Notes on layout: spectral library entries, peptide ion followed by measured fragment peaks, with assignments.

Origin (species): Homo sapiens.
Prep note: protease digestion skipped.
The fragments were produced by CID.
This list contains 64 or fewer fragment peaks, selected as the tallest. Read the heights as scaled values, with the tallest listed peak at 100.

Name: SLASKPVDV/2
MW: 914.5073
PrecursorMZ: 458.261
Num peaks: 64
151.0982 2
151.1295 12
151.1398 8
151.1471 2
173.1283 37 a2
178.2442 6
182.0809 6
187.1071 2
201.1232 26 b2
203.1027 4
219.1332 3
233.1126 7 y2
272.1599 7 b3
290.1340 3
358.2013 2 y7^2+
359.1907 2 b4
369.1217 3
390.7134 2 b8-H2O^2+
391.1942 4
393.2162 3
399.2122 2
399.7201 6 b8^2+
415.1885 5
429.2329 4 y4
430.5458 2
430.8803 2
435.7619 2
437.2626 2
437.5137 2
438.7094 5
439.7935 3
440.1809 5
440.2108 3
440.2477 4 internal KPVD
440.7540 4
440.7948 4
449.8360 2
475.7781 3
476.7749 3
476.8115 6
486.2292 3
487.2865 2 b5
489.1940 3
499.7561 4
514.5848 3
557.3282 3 y5
577.7785 3
586.7806 3
590.2440 3
625.2997 4
644.3611 22 y6
661.2802 4
677.3163 3
677.8171 4
683.4091 10 b7
697.3785 5
698.3939 5
712.3334 6
715.3980 100 y7
732.3185 5
735.3253 3
784.3548 3
797.4114 2
798.4355 11 b8
Match confidence: almost certain

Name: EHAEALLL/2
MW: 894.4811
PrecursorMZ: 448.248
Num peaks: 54
132.1018 7 y1
149.0229 1
151.1354 3
178.2462 5
199.1799 1
227.1748 1 y2-H2O
245.1855 18 y2
308.1927 1
309.5102 1
342.0175 1
343.0146 2
344.0154 4
358.2689 1 y3
360.0282 2
361.0260 3
362.0251 5
364.1987 1
368.7026 5
373.2024 2
373.6943 5 b7-H2O^2+
382.2079 4
382.2357 1
382.6999 37 b7^2+
394.3109 1
395.2267 8
412.3208 7
415.2538 11
417.2584 2
425.2449 7
426.2343 23
429.3058 1 y4
429.7446 1
430.0891 3
430.2353 3
430.3318 11
430.8878 2
431.0864 3
431.2368 3
432.0864 100
433.0838 2
452.2506 1
467.1884 1 b4
469.2764 22
538.2259 2 b5
578.7281 2
580.2728 1
605.2498 2
606.2734 1
633.2982 4 b6-H2O
651.3093 34 b6
746.3829 7 b7-H2O
747.4521 2
763.4110 5
764.3934 89 b7
Match confidence: almost certain

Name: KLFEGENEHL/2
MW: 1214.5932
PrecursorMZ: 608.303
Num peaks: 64
178.2439 6
197.1643 3
224.1749 3 b2-H2O
225.1591 3 b2-NH3
233.1643 2
242.1858 5 b2
249.0974 2
251.1495 3 y2-H2O
269.1605 10 y2
353.2173 2
371.2432 5 b3-H2O
372.2269 3 b3-NH3
380.1914 2 y3-H2O
381.1516 2 internal NEH
389.2533 4 b3
455.7259 2
500.2865 5 b4-H2O
501.2703 3 b4-NH3
511.2393 3
511.7346 3
512.2447 10 y4
518.2984 7 b4
519.7528 4
520.2453 22
528.7586 39
533.7496 6 b9-H2O^2+
534.2444 9 b9-NH3^2+
542.7562 100 b9^2+
543.7513 2
549.2488 2
551.7614 55
567.2155 3
568.3098 5
576.7904 2
583.4008 2
585.3008 11
589.7925 2
590.2464 3
590.2930 6
590.7371 2
590.7876 9
623.2776 2 y5-H2O
625.7120 2
641.2875 3 y5
678.2451 2
680.3006 3 y6-H2O
686.3503 2 b6-H2O
698.3098 40 y6
704.3619 10 b6
801.3813 2 b7-NH3
809.3402 8 y7-H2O
818.4049 4 b7
827.3524 21 y7
843.3194 5
929.4341 4 b8-H2O
930.4225 5 b8-NH3
947.4460 36 b8
956.4073 10 y8-H2O
974.4202 80 y8
1069.4980 4 y9-H2O
1070.4863 2 y9-NH3
1084.5034 2 b9
1087.5044 47 y9
1097.4834 2
Match confidence: almost certain